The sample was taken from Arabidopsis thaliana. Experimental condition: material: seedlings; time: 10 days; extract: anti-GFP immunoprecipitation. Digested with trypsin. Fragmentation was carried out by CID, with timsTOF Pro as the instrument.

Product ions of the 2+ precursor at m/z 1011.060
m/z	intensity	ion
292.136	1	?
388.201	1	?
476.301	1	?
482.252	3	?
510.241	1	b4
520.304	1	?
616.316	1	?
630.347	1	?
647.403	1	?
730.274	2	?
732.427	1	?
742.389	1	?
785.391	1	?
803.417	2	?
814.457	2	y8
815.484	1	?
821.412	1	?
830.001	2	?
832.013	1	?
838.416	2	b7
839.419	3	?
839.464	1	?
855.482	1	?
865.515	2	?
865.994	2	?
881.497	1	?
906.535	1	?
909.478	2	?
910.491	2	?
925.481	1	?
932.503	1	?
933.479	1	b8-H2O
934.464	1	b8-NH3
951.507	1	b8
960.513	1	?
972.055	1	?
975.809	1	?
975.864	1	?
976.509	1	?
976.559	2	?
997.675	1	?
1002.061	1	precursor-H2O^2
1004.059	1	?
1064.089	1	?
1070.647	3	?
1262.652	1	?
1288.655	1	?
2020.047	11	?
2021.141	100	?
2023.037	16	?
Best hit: (+57.02)-YAAFNTLLGAKPIEGATVK
ID confidence: 35%
Other possibilities: anything else - 65%
Precursor neutral mass: 2020.105 Da